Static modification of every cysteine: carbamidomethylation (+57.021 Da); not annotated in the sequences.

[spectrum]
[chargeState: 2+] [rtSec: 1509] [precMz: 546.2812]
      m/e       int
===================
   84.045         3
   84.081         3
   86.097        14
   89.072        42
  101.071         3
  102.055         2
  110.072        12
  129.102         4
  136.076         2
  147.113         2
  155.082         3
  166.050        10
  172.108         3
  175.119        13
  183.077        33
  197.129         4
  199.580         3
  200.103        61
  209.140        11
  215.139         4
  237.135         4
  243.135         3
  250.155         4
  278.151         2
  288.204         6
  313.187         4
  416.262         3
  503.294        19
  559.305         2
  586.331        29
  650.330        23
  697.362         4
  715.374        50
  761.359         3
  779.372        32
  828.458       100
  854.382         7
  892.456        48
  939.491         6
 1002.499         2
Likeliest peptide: AQLEM[Oxidation]SQIR
Reliability: very strong, 99%
Alternatives: none in contention
PTMs: oxidation on M5 | Theoretical neutral mass: 1090.5441 Da | Share of listed intensity explained: 78% | Cleavages seen: 7 of 8 | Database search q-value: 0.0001
Ions assigned: y1 at 175.119 | y2 at 288.204 | y3 at 416.262 | y4 at 503.294 | y5 at 650.330 | y6 at 779.372 | y7 at 892.456 | b2 at 200.103 | b3 at 313.187 | y5-CH4SO at 586.331 | y6-CH4SO at 715.374 | y6-H2O at 761.359 | y7-CH4SO at 828.458 | y8-H2O at 1002.499 | b2-NH3 at 183.077 | a2 at 172.108 | int. LE-CO at 215.139 | int. LE at 243.135 | imm. E-H2O at 84.045 | imm. L/I at 86.097 | imm. Q at 101.071 | imm. E at 102.055

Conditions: The sample was prepared from Schistosoma mansoni. Sample details: material: esophageal fragment; time: adult, 45 days after mouse infection. Enzymatic digestion was performed using trypsin.